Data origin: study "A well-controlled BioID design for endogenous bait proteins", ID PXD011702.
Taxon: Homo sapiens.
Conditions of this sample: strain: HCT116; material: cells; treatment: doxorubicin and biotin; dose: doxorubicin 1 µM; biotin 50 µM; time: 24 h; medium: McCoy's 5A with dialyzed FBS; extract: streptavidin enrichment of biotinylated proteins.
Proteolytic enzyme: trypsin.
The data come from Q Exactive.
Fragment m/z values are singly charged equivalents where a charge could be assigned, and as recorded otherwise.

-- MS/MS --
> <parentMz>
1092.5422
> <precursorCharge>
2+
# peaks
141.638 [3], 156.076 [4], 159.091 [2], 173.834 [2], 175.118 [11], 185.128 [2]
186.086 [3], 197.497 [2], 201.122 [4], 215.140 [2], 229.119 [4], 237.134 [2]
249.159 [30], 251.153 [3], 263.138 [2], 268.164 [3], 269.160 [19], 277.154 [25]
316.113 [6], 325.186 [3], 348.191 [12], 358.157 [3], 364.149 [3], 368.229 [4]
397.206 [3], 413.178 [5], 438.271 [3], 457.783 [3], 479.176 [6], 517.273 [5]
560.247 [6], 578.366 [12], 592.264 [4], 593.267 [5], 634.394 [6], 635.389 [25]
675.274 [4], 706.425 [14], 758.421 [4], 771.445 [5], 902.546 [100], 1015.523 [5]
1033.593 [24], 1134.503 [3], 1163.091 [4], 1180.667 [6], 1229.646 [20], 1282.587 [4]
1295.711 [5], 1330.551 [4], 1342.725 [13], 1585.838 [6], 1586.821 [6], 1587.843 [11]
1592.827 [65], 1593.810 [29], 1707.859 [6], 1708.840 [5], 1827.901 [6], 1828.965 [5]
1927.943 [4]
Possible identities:
1. IYAEDPSNNFMPVAGPLVHL (99%)
Modifications: none
Chemical formula: C100H150N24O29S
Theoretical neutral mass: 2183.0721 Da
Explained intensity: 64%
From protein: Methylcrotonoyl-CoA carboxylase subunit alpha, mitochondrial (MCCC1, Q96RQ3)
Position in protein: 386-405
Species: Homo sapiens
Neutral mass: 2183.070 Da
Cleavage: one end was not made by the enzyme
Stretches of unproven order: I1-Y2, P6-N9, P12-V13, P16-L17, H19-L20
Annotated peaks:
269.16 y2
368.23 y3
578.37 y5
635.39 y6
706.43 y7
902.55 y9
1033.59 y10
1180.67 y11
1592.83 y15
1707.86 y16
277.15 b2
348.19 b3
592.26 b5
251.15 y2-H2O
249.16 a2
237.13 int(VH)
268.16 int(PVA)
316.11 int(AED)
325.19 int(PVAG)
364.15 int(YAE)
413.18 int(PSNN)
479.18 int(YAED)
560.25 int(PSNNF)